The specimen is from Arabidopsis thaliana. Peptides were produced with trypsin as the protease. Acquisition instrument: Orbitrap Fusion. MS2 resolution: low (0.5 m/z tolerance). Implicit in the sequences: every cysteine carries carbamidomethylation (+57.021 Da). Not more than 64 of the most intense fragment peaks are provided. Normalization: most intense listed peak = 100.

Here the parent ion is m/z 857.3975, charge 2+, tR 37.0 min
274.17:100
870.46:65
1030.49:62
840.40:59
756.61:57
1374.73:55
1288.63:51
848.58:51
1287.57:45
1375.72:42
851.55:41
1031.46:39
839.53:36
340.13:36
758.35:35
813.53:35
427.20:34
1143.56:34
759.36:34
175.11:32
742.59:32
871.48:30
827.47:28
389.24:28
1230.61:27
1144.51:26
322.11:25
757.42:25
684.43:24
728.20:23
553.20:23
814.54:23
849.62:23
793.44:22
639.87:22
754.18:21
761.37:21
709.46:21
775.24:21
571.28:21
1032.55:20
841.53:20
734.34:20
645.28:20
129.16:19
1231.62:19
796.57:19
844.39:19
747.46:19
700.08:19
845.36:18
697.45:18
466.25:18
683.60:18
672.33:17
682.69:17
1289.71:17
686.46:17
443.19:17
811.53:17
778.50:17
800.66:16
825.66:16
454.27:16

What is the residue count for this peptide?
Peptide length = 16 residues.

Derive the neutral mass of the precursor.
First m/z − 1.00728, then × 2: 1712.780 Da.

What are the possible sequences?
  SDHSGSLCGPVIDDVR [very strong]

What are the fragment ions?
y2 at 274.17; y3 at 389.24; y7 at 813.53; y8 at 870.46; y9 at 1030.49; y10 at 1143.56; y11 at 1230.61; y12 at 1287.57; y13 at 1374.73; y14^2 at 756.61; b3 at 340.13; b4 at 427.20; b6 at 571.28; b7 at 684.43; b8 at 844.39; y14-H2O^2 at 747.46; b3-H2O at 322.11; b5-H2O at 466.25; b6-H2O at 553.20; y1 or a2 at 175.11; p-H2O^2 at 848.58; y7 iso1 at 814.54; y8 iso1 at 871.48; y9 iso1 at 1031.46; y10 iso1 at 1144.51; y11 iso1 at 1231.62; y13 iso1 at 1375.72

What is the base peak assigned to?
The m/z 274.17 peak is y2, meaning the last 2 residues (VR), charge 1+.

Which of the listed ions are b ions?
b3, b4, b6, b7 and b8.

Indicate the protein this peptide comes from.
Protein DUF642 L-GALACTONO-1,4-LACTONE-RESPONSIVE GENE 1 (DGR1, Q9SSB7), residues 346 to 361 (shared; other genes: 1).

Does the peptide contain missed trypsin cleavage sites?
Zero missed sites.